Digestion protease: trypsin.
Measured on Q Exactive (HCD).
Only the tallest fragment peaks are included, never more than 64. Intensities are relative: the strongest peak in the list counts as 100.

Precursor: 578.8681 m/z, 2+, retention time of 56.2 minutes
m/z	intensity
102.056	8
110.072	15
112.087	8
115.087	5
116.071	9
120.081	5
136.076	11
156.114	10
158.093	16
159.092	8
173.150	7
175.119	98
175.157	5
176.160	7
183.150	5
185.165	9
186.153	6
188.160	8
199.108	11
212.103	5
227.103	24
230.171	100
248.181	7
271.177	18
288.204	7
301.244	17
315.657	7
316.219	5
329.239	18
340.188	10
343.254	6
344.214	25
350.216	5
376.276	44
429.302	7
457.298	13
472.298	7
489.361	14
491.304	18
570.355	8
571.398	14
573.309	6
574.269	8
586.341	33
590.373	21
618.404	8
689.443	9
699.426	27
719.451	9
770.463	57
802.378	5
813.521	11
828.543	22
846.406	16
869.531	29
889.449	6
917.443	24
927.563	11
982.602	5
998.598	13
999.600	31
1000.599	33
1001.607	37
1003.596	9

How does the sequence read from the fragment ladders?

For the precursor at m/z 578.8681 in charge state 2+, the neutral mass is 1155.722 Da.

y-ion series, C-terminus onward, starting at 19.018 (water plus a proton):
y1 175.119: +156.101 = R
y2 288.204: +113.085 = L/I
y? 571.398: +283.194 = a gap of unknown composition
y? 813.521: +242.123 = a mass that would fit E + L/I
Delta mass, final y ion to intact peptide (MH+): 343.21 = N with the terminal +229.16

Start at 1.007 (a proton) and follow the b series from the N-terminus:
b1 344.214: +343.207 = N with the terminal +229.16
b2 457.298: +113.084 = L/I
b3 586.341: +129.043 = E
b4 699.426: +113.085 = L/I
b5 770.463: +71.037 = A
b6 869.531: +99.068 = V
MH+ minus water minus the last b ion: 269.19 = a mass that would fit L/I + R

Spectrum assigned to [TMT6plex]-NIELAVIR (calc. 1155.718 Da). Note that the steps do not separate L from I.

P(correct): 0.99
Assigned peaks: y1 (175.119); y2 (288.204); y5 (571.398); y7 (813.521); b1 (344.214); b2 (457.298); b3 (586.341); b4 (699.426); b5 (770.463); b6 (869.531); y1-NH3 (158.093); y2-NH3 (271.177); a1 (316.219); a2 (429.302); parent-NH3 2+ (570.355); imm(E) (102.056); imm(R-NH3) (112.087); cleaved tag (230.171)